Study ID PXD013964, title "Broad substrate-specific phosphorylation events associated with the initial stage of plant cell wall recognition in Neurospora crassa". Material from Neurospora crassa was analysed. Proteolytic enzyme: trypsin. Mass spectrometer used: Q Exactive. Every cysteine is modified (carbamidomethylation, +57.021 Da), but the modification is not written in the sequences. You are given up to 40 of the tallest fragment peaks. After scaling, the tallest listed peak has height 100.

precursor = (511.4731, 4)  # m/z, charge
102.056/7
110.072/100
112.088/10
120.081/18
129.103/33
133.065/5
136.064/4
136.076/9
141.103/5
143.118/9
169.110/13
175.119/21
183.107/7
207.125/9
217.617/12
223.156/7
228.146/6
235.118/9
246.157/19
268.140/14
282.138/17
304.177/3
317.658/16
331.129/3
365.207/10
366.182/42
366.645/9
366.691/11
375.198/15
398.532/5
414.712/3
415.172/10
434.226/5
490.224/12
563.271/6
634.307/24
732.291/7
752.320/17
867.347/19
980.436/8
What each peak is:
- immonium E, 102.06
- immonium H, 110.07
- immonium R-17, 112.09
- immonium F, 120.08
- y1, 175.12
- b3^2, 183.11
- internal PH-28, 207.13
- b4-98^2, 217.62
- b2, 228.15
- internal PH, 235.12
- y2, 246.16
- b5-98^2, 282.14
- b6-98^2, 317.66
- b5^2, 331.13
- b3, 365.21
- b7-98^2, 366.18
- b6^2, 366.65
- y3, 375.20
- b8-98^2, 414.71
- b7^2, 415.17
- b4-98, 434.23
- y4, 490.22
- b5-98, 563.27
- b6-98, 634.31
- b6, 732.29
- y6, 752.32
- y7, 867.35
- y8, 980.44
Call: RAHS(+79.97)EAPPHIDFDDEAR, 99%
Formula: C83H124N27O32P
Intensity explained: 79%
Bonds covered: 12 of 16
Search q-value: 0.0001
From protein: DUF8035 domain-containing protein (NCU00627, Q7SI25)
Species: Neurospora crassa
Measured neutral mass: 2041.863 Da
Order not shown by the fragments: R1-A2, S4-E5, P8-H9, F12-D13